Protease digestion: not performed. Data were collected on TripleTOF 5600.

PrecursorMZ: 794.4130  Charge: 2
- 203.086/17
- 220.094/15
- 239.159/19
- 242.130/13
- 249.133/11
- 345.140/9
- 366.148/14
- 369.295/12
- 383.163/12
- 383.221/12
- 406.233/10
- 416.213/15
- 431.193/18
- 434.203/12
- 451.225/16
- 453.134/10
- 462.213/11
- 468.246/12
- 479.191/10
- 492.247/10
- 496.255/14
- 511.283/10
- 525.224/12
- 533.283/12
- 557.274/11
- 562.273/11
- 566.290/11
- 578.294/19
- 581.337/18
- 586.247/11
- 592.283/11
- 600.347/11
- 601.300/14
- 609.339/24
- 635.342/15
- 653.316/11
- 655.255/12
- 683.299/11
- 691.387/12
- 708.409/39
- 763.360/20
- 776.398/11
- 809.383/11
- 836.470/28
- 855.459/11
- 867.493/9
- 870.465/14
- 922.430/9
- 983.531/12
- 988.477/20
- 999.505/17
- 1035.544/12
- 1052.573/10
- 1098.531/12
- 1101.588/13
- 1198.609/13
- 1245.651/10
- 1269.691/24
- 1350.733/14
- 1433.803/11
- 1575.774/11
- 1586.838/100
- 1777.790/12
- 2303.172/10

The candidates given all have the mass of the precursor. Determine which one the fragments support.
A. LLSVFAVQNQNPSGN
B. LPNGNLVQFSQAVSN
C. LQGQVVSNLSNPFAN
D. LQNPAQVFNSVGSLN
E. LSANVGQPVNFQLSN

Answer: B

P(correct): 99%
Assignments:
y(2)	220.09
b(5)	496.26
b(6)	609.34
b(7)-NH3	691.39
b(7)	708.41
b(8)	836.47
b(9)	983.53
b(13)-H2O	1350.73